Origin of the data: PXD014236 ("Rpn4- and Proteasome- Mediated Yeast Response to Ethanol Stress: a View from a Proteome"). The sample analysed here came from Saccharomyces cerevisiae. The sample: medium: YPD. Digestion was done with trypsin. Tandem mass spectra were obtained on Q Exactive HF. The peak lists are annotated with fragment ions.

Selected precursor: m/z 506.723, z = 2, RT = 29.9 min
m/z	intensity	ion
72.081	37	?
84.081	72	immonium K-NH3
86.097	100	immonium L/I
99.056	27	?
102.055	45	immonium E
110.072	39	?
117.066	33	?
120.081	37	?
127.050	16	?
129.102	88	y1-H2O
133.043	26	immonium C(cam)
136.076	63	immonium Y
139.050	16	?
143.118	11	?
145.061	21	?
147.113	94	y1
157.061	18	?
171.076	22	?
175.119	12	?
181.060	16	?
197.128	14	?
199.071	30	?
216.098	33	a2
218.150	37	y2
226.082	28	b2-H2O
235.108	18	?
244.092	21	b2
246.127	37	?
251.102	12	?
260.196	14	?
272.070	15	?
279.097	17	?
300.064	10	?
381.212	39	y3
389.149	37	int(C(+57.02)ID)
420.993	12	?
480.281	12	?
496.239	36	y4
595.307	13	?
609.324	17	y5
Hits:
  NEC(+57.02)IDYAK (0.99)
Formula: C42H65N11O16S
Theoretical neutral mass: 1011.4331 Da
Explained intensity: 59%
Backbone bonds with an ion: 6 of 7
Organism: Saccharomyces cerevisiae
Precursor neutral mass: 1011.431 Da
Stretches of unproven order: N1-E2